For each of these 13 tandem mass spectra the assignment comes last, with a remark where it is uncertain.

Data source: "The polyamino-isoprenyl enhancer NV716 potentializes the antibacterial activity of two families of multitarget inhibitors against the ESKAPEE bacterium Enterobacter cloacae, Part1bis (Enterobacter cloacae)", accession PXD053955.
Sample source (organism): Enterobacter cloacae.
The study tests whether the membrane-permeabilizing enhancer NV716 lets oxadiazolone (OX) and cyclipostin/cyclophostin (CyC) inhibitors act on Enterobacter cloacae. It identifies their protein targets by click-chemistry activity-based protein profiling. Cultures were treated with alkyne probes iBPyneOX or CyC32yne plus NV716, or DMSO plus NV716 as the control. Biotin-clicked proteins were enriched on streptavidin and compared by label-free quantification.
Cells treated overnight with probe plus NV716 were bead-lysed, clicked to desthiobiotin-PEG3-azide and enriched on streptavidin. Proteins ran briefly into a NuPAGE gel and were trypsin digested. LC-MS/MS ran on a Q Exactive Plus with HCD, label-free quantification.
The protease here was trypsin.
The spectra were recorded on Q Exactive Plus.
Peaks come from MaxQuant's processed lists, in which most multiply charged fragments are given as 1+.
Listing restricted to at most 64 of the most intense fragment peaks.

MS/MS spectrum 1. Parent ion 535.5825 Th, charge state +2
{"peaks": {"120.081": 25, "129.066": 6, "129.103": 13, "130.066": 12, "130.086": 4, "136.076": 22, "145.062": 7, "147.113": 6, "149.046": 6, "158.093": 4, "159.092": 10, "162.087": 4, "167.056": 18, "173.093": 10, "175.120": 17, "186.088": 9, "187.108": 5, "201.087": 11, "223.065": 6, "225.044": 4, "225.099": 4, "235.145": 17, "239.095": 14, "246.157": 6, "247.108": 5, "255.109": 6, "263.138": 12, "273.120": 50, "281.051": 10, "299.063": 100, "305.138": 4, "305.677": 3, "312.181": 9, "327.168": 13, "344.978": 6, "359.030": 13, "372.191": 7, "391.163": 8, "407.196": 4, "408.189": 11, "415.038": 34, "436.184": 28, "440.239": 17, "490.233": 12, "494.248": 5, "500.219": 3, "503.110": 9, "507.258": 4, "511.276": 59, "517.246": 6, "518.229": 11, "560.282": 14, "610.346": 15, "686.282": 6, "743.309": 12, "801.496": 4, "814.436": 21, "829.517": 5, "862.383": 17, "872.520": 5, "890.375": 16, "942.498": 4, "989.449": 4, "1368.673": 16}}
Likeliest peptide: none found

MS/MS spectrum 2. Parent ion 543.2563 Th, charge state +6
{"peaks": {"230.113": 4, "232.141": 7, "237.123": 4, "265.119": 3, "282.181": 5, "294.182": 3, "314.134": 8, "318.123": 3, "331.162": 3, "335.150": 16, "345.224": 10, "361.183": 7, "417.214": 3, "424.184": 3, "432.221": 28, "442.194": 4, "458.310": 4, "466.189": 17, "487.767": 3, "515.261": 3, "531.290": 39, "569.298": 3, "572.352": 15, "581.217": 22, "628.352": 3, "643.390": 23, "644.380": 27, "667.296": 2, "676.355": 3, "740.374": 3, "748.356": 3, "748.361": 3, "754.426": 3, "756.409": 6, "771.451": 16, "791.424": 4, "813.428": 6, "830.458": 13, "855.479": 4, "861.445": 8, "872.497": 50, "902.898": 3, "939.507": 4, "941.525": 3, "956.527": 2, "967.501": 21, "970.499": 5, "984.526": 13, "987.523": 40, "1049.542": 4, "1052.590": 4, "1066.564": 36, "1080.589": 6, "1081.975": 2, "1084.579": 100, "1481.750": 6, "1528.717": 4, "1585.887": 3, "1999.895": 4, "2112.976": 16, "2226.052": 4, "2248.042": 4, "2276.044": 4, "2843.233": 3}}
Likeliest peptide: VSILDENIAHDDKPGLYHHQEYVDMC[+57.0215]R, weak
What each peak is: y4 581.217, y3 466.189, y2 335.150, b3-H2O 282.181, y2-NH3 318.123, y14^2 902.898, y17^2 1081.975

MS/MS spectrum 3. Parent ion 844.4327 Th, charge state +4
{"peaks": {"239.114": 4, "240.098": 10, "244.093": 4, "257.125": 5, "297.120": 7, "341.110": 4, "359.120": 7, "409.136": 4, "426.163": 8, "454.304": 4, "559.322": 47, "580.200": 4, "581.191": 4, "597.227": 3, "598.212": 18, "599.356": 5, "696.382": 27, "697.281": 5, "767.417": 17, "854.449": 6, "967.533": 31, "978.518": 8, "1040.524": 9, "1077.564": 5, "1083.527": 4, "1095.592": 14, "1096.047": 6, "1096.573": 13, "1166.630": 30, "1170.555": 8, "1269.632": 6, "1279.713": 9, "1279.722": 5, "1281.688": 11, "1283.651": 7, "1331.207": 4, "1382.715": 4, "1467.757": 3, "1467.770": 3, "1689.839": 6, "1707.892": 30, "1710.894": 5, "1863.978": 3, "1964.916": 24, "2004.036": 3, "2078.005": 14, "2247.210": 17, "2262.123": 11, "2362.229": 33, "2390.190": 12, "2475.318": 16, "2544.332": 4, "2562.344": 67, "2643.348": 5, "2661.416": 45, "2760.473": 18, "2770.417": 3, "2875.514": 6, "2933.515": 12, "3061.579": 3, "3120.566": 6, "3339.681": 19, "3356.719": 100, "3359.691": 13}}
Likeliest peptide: QQGEGDVVSIDLNRPMNEILAQLSAHPVSTR, very strong
What each peak is: y23 2562.344, y5 559.322, y24 2661.416, y21 2362.229, y9 967.533, y11 1166.630, y6 696.382, b18-H2O 1964.916, b6-NH3 598.212, y25 2760.473, y7 767.417, y20 2247.210, y22 2475.318, y10 1095.592, b19-H2O 2078.005, b22-H2O 2390.190, b21-H2O 2262.123, y23^2 1281.688, b2-NH3 240.098, y12 1279.713, b4-NH3 426.163, internal GEGD 359.120, b3-NH3 297.120, y8 854.449, y26 2875.514, b20-H2O^2 1096.047, b7-NH3 697.281, b2 257.125, b2-H2O 239.114, y23-H2O 2544.332, y24^2 1331.207, internal NE 244.093, y17 1863.978, y28 3061.579, b6-H2O 597.227

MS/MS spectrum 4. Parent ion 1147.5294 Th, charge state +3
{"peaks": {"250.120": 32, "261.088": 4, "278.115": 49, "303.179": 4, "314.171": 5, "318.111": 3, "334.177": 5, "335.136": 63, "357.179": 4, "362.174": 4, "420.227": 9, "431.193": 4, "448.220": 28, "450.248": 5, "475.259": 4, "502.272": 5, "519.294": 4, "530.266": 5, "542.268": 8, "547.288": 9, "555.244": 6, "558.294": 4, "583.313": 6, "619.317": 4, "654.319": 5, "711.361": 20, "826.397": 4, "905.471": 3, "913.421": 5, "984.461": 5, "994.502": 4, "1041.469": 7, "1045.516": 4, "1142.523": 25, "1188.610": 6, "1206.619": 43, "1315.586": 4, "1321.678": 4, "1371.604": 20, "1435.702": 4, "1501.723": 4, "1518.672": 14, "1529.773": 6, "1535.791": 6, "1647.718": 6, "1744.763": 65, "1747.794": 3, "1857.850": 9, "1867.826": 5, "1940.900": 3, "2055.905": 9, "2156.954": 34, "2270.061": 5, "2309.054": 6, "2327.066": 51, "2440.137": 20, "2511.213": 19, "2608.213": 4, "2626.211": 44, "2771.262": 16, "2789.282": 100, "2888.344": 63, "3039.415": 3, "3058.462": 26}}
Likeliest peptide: none found

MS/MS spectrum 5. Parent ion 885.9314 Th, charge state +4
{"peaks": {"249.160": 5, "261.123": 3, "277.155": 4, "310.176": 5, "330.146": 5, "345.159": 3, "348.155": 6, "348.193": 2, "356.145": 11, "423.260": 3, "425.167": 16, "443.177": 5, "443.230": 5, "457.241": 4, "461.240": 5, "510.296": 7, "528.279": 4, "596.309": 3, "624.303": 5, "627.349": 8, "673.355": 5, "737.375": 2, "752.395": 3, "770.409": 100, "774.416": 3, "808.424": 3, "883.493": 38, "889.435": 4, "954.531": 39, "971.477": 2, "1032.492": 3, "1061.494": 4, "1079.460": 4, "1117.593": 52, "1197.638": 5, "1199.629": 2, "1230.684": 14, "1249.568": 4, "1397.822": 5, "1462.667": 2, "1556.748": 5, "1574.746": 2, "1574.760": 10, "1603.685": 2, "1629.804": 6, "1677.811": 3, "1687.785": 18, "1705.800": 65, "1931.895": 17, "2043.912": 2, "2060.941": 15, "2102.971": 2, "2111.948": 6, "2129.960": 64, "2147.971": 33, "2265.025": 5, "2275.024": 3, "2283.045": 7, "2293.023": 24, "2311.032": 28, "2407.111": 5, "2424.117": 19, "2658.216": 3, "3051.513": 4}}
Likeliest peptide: DKNVAVFDTAFHQTMPEESYLYALPYSLYK, very strong
What each peak is: y6 770.409, b15 1705.800, b19-H2O 2129.960, y9 1117.593, y8 954.531, y7 883.493, b19 2147.971, b20 2311.032, b20-H2O 2293.023, b21 2424.117, b15-H2O 1687.785, b17 1931.895, b18 2060.941, y10 1230.684, internal PEE 356.145, b14 1574.760, b6 627.349, y4 510.296, a20 2283.045, internal PYS 348.155, internal TMP 330.146, b14-H2O 1556.748, internal LPYS 461.240, internal PYSLY 624.303, internal PEES 443.177, y2 310.176, b21-NH3 2407.111, y5 673.355, internal YL-CO 249.160, b5 528.279, internal YL 277.155, b4 457.241, b8 889.435, a15 1677.811, internal PY 261.123, y3 423.260, b7 774.416, b23 2658.216, y6-H2O 752.395, internal LYA 348.193, b18-NH3 2043.912

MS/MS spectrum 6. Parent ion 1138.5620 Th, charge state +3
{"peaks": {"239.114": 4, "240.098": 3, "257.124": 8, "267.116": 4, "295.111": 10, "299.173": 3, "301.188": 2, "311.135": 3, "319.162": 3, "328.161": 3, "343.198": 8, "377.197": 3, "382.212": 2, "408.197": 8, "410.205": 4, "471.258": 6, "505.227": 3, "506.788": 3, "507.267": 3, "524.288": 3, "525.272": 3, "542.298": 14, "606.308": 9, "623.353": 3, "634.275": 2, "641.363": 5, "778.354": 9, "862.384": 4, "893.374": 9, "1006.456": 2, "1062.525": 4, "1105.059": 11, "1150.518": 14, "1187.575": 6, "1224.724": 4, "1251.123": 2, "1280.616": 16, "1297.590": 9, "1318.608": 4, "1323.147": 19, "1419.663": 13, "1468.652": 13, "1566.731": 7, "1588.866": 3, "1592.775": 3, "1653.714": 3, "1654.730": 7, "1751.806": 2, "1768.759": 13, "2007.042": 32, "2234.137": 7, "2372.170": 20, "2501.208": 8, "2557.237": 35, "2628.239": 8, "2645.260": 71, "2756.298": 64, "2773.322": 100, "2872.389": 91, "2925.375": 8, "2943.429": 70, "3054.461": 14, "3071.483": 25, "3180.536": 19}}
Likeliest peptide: TLQQAVQSGEYSDYQQYAELVNNRPAATLR, strong
What each peak is: y24 2773.322, y25 2872.389, y23 2645.260, y26 2943.429, y24-NH3 2756.298, y17 2007.042, y27 3071.483, y20 2372.170, y23^2 1323.147, y27-NH3 3054.461, b5 542.298, y19^2 1105.059, b3 343.198, y23-NH3 2628.239, internal QQ 257.124, y21 2501.208, b11-H2O 1187.575, b4 471.258, b6 641.363, y11 1224.724, b5-H2O 524.288, b6-H2O 623.353, b5-NH3 525.272, internal QAV 299.173, y9^2 506.788, internal QQA 328.161

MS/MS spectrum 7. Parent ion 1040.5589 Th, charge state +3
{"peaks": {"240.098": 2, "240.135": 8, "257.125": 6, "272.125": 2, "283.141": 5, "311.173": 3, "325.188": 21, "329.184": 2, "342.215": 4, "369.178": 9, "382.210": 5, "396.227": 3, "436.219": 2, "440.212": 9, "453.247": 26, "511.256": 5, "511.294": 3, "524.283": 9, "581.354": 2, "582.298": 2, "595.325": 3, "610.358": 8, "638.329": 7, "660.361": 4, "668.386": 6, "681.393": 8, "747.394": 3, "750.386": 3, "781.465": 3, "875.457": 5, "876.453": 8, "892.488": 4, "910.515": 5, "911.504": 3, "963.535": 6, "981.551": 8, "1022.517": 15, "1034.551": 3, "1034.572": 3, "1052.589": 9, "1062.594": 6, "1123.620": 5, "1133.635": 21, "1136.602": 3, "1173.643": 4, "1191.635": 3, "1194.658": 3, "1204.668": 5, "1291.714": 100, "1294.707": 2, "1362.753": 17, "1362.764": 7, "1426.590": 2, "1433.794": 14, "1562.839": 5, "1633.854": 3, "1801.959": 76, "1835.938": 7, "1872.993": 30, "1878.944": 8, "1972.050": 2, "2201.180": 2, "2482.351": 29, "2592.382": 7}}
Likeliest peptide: no confident match

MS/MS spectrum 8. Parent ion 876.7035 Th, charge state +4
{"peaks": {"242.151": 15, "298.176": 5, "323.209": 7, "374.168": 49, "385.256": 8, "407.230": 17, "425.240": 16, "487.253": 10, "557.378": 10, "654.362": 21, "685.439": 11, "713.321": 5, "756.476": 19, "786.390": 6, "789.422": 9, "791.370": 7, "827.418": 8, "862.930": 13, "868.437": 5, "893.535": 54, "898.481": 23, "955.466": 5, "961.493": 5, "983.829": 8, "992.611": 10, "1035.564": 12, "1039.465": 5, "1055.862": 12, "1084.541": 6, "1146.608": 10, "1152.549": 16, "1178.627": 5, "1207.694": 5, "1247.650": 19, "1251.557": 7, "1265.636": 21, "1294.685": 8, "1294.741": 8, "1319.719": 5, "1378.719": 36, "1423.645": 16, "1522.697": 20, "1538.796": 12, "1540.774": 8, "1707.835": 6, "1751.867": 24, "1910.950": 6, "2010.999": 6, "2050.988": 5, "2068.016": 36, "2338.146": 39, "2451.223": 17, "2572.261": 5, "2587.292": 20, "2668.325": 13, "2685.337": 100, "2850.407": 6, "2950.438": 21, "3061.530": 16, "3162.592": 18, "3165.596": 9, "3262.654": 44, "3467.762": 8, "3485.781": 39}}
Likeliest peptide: QIVTLTYPHIGNVGTNAADDESSQVHAQGLVIR, very strong
What each peak is: y26 2685.337, y8 893.535, y31 3262.654, y23 2338.146, y20 2068.016, y7 756.476, y24 2451.223, b4-NH3 425.240, b2 242.151, y16^2 862.930, y26-NH3 2668.325, y14 1538.796, b9-H2O 1035.564, y6 685.439, y9 992.611, y5 557.378, b15-NH3^2 789.422, y15^2 827.418, y28^3 983.829, b3-H2O 323.209, y16-NH3 1707.835, y19 2010.999, y18^2 955.466, y11 1207.694, b12-H2O 1319.719, y20-NH3 2050.988

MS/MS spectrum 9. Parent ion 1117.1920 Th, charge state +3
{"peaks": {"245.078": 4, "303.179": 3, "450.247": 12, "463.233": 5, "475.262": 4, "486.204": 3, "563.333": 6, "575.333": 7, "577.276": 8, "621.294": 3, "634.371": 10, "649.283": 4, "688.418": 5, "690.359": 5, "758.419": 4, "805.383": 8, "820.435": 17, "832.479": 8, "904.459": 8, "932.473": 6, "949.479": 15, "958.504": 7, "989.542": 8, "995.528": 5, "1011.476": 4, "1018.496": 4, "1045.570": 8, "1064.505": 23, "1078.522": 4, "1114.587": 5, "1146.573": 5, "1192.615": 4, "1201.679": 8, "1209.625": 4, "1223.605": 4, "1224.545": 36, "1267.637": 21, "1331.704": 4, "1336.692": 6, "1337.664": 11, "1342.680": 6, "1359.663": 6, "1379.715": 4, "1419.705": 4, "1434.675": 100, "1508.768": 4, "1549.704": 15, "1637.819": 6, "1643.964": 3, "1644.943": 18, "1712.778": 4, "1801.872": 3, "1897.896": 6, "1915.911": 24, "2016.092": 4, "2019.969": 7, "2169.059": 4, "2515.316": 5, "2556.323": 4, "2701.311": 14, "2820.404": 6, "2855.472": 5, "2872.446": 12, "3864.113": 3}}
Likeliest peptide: EDFSGLPQVHIITAEYDPLC[+57.0215]DEGEALFQR, very strong
What each peak is: y12 1434.675, y10 1224.545, b17 1915.911, y9 1064.505, y7 820.435, y8 949.479, y13 1549.704, y23 2701.311, y3 450.247, y5 634.371, internal PQVHI 575.333, y4 563.333, b12 1336.692, b17-H2O 1897.896, b15 1637.819, internal PQVHII 688.418, y14 1712.778, b6 649.283, b2 245.078, b11 1223.605, b14 1508.768, y2 303.179, internal DPLC[+57.0215] 486.204, a6 621.294

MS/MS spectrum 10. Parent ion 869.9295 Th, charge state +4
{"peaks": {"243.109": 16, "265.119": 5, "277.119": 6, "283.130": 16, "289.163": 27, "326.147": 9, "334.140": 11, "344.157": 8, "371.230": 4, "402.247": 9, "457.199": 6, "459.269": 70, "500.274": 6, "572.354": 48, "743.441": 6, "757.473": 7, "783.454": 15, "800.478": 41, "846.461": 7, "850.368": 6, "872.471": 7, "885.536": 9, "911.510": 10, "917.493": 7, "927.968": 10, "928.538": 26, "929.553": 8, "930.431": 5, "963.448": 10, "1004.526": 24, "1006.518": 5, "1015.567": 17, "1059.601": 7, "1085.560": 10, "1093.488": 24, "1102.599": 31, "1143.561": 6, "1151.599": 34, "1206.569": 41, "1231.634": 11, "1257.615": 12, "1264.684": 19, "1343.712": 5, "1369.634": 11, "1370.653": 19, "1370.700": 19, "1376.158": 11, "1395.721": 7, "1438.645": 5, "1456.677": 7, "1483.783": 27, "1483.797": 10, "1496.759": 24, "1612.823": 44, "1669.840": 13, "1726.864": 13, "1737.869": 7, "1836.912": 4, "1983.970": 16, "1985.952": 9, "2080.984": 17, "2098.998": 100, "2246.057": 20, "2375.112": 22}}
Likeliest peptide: no reliable match

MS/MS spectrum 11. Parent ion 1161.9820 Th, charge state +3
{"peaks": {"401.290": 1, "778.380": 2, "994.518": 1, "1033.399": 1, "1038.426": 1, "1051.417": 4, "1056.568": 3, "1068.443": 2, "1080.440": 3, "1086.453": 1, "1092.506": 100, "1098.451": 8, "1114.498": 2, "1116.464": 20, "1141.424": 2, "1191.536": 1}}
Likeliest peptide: unidentified

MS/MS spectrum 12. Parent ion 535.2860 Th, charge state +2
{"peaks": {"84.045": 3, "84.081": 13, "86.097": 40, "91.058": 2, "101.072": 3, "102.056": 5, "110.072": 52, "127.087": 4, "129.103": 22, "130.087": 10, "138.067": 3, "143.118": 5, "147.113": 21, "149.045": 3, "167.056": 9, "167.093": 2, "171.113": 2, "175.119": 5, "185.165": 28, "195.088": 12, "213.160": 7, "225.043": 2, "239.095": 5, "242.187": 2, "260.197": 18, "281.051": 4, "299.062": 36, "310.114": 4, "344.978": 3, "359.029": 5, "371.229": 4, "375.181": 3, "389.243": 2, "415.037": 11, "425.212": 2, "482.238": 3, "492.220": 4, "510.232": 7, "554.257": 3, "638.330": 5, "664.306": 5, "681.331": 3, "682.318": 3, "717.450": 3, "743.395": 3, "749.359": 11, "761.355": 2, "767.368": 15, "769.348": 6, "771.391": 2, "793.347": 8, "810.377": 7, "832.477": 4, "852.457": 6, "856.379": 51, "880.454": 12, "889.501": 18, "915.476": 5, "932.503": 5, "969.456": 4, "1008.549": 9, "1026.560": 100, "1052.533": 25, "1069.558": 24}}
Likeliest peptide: not identified

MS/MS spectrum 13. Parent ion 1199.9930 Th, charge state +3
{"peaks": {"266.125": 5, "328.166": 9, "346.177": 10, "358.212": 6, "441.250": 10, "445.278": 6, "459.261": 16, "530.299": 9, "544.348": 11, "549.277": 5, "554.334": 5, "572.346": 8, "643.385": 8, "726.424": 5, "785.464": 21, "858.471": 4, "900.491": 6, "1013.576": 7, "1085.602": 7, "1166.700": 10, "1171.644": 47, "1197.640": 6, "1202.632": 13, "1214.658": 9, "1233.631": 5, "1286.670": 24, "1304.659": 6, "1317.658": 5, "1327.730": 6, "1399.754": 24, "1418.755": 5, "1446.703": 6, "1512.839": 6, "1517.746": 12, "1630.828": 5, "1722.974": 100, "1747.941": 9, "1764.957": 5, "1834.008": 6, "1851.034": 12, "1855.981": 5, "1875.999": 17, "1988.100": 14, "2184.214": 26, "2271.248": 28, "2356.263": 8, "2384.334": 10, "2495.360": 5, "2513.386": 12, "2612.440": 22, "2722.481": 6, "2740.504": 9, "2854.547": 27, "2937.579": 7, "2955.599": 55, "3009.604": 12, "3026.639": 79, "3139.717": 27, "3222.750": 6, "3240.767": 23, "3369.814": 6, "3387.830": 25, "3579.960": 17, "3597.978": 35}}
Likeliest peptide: LPFTLATNQVEISPVHQPLLLDGTLDQLQQLR, very strong
What each peak is: y15 1722.974, y27 3026.639, y26 2955.599, y10 1171.644, parent 3597.978, y20 2271.248, y28 3139.717, y25 2854.547, y19 2184.214, y30 3387.830, y11 1286.670, y12 1399.754, y29 3240.767, y23 2612.440, y6 785.464, b17 1875.999, b4 459.261, y17 1988.100, y22 2513.386, y16 1851.034, y27-NH3 3009.604, a5 544.348, b4-H2O 441.250, y21 2384.334, internal PFT 346.177, internal PFT-H2O 328.166, b16 1747.941, y24 2740.504, internal PFTLA 530.299, b6 643.385, b5 572.346, b10 1085.602, y26-H2O 2937.579, y8 1013.576, y24-H2O 2722.481, y29-H2O 3222.750, y7 900.491, y30-H2O 3369.814, y13 1512.839, y16-NH3 1834.008, b3 358.212, b12 1327.730, b5-H2O 554.334, y22-H2O 2495.360, b7-H2O 726.424, internal HQ 266.125, b8 858.471